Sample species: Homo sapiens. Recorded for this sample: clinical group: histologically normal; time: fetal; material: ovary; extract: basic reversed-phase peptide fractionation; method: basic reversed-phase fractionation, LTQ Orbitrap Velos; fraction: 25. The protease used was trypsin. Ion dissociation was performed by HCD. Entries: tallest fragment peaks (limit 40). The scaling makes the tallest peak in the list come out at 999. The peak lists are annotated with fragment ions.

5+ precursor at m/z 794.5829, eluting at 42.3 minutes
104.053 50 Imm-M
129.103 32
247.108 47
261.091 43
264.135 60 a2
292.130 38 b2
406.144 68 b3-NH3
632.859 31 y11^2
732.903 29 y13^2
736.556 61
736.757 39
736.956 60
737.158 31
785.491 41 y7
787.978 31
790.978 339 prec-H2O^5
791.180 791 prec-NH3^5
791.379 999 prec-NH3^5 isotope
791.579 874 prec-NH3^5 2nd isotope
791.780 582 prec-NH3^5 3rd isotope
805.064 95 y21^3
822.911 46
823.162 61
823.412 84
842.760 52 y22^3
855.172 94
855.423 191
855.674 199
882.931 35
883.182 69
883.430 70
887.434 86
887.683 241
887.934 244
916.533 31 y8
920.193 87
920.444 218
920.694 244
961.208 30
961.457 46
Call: QYMEEENYDKIISEC(+57.02)SKEIDAEGKYMAEALLLR, tentative, 60%; else anything else, tentative, 40%
Observed mass: 3967.878 Da